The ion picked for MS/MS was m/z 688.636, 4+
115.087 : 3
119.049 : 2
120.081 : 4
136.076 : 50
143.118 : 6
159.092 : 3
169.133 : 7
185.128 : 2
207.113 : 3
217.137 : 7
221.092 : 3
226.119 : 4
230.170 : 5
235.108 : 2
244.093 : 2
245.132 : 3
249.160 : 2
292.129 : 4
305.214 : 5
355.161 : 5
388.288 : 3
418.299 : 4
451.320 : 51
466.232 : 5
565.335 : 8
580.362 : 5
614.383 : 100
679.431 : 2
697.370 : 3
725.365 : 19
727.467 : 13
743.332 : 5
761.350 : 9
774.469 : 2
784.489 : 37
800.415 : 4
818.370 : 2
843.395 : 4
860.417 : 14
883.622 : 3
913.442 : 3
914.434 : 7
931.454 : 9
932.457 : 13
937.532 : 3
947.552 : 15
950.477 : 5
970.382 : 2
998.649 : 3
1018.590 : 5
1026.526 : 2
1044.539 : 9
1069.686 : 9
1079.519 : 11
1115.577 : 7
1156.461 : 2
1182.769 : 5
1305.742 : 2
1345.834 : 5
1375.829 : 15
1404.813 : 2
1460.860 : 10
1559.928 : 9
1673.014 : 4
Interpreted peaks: imm(Y) at 136.076 | intact tag at 305.214 | internal PQE at 355.161 | b(1) at 418.299 | y(1) at 451.320 | b(2) at 565.335 | a(3) at 697.370 | b(3) at 725.365 | y(2) at 883.622 | b(5)-H2O at 932.457 | b(5) at 950.477 | y(3) at 998.649 | y(4) at 1069.686 | b(6) at 1079.519 | y(5) at 1182.769 | y(6) at 1345.834 | y(7) at 1460.860 | y(8) at 1559.928 | y(9) at 1673.014
Putative peptide: [TMTpro]-LM[Oxidation]C[Carbamidomethyl]PQEIVDYIADK[TMTpro]K[TMTpro]
Confidence: very strong, 99%
Backbone bonds with an ion: 13 of 14
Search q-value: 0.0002
Taxon: Rattus norvegicus
Observed mass: 2750.515 Da
Residues whose order the peaks leave open: P4-Q5

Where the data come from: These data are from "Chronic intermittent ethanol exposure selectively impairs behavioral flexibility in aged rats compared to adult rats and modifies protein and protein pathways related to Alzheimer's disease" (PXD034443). The sample was prepared from Rattus norvegicus. The sample: material: hippocampus; time: young adult (8 weeks old at start); tmt mix: ethanol gavage and water gavage rats; fraction: 8. The proteins were cleaved with trypsin. For these measurements the instrument was Q Exactive HF.